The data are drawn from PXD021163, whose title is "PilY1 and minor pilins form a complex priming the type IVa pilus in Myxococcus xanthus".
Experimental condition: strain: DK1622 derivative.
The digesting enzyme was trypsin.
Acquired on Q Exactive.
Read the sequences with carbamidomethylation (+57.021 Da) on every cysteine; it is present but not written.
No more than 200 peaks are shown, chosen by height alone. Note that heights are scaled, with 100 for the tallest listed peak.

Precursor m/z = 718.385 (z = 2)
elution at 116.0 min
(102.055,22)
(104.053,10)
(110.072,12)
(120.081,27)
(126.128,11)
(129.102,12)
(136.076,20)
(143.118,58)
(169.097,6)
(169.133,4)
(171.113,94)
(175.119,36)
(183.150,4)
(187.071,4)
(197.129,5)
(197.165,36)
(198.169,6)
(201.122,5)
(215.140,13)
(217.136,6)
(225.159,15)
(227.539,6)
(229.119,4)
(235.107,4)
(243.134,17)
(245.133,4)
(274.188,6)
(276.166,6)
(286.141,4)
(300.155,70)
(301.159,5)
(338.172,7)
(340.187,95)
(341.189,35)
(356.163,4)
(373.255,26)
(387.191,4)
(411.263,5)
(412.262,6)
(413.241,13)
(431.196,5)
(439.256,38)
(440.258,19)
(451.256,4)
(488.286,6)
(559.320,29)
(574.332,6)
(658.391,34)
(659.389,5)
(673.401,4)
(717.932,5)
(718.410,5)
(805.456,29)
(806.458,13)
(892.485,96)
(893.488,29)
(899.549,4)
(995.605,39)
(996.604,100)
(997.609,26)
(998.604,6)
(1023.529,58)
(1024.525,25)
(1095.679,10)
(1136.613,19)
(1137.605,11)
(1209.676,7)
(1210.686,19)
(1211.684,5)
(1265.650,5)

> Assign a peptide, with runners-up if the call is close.
  GLELMSFVADVVR (99%)

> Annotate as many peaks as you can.
imm(E) (102.055), imm(M) (104.053), imm(F) (120.081), a2 (143.118), b2 (171.113), y1 (175.119), AD internal (187.071), LE-CO internal (215.140), LM-CO internal (217.136), SF internal (235.107), LE internal (243.134), LM internal (245.133), y2 (274.188), VAD internal (286.141), b3 (300.155), b3 M+1 (301.159), y3 (373.255), b4 (413.241), y4 (488.286), y5 (559.320), y6 (658.391), y6 M+1 (659.389), y7 (805.456), y7 M+1 (806.458), y8 (892.485), y8 M+1 (893.488), y9 (1023.529), y9 M+1 (1024.525), y10 (1136.613), y11 (1265.650)

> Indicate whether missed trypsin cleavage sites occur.
None were missed.